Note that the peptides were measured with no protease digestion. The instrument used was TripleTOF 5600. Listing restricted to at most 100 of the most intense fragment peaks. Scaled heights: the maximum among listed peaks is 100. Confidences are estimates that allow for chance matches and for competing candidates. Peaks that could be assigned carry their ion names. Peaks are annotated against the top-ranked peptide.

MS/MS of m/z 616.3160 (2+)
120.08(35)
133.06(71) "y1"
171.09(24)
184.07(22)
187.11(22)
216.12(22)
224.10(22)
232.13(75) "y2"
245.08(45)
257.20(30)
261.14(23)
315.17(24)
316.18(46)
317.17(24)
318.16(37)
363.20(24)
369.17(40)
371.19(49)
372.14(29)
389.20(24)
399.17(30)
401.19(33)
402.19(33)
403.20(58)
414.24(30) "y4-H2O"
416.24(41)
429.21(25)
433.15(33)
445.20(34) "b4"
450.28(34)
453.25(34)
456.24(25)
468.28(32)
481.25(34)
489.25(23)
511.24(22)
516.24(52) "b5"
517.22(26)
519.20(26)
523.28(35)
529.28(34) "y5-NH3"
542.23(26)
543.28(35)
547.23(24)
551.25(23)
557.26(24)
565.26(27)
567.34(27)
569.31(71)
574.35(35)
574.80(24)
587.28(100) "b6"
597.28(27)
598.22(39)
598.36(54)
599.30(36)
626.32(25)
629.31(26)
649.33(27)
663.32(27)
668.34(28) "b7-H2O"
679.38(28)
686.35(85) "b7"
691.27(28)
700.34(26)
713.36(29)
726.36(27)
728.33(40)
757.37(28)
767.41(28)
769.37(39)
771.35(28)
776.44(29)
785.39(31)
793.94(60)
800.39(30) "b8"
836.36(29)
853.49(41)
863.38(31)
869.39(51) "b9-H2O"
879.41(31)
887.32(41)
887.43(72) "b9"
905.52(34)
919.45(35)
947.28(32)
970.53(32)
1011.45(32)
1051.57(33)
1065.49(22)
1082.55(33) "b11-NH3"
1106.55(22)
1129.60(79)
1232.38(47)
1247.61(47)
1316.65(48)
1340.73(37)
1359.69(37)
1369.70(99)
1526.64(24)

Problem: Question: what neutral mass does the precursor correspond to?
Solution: With 1.00728 as the proton mass, (m/z − 1.00728) × 2 = 1230.617 Da.

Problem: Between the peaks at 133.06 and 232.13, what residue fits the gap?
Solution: Difference 99.07, in line with valine (V) (residue mass 99.07).

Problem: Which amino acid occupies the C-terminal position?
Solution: The residue is asparagine (N).

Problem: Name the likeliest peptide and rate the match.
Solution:
1. TDVEAAVNSLVN, firm

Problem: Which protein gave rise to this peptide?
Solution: Ferritin light chain (FTL, P02792), residues 11 to 22.

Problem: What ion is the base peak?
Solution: The peak at m/z 587.28 belongs to b6, i.e. the first 6 residues (TDVEAA), charge 1+.

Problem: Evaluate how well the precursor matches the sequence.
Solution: By calculation the m/z is 616.3119, which means an error of +6.7 ppm.

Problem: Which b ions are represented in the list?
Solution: b4, b5, b6, b7, b8 and b9.